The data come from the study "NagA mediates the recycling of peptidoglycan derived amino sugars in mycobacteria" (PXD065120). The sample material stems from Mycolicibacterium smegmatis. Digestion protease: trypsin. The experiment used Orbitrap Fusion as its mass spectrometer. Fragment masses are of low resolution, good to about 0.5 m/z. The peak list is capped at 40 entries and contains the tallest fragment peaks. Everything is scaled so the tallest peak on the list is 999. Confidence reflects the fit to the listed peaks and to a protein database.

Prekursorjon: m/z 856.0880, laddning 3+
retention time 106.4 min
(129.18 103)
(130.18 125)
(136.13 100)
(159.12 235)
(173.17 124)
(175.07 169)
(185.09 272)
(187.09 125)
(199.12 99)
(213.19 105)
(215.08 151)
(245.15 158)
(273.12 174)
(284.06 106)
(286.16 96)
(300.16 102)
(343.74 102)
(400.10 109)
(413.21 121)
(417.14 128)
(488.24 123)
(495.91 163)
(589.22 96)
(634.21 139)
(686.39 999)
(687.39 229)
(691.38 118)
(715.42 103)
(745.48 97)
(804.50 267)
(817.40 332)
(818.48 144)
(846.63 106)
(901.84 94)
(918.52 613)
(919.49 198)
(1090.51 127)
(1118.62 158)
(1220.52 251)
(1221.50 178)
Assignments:
  175.07 y1 +R
  488.24 y4 +TLV
  589.22 y5 +T
  686.39 y6 +P
  343.74 y6++
  817.40 y7 +M
  918.52 y8 +T
  1118.62 y10 +SI
  634.21 b6
  691.38 b7 +G
  804.50 b8 +L
  495.91 b9++ +W
  1220.52 b11 +DD
  1090.51 b20++
  284.06 b3-NH3
  273.12 a3
  159.12 imm W
  687.39 y6 13C
  818.48 y7 13C
  919.49 y8 13C
  1221.50 b11 13C
ID: KGDGFEGLWDDVESITMPTTLVR (confidence 99%)
Mods: none
Molecular formula: C113H176N28O38S
Calculated monoisotopic mass: 2565.2421 Da
Intensity explained: 68%
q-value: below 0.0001
Measured neutral mass: 2565.242 Da
Order taken from the database: K1-E6, V12-E13, S14-I15, L21-V22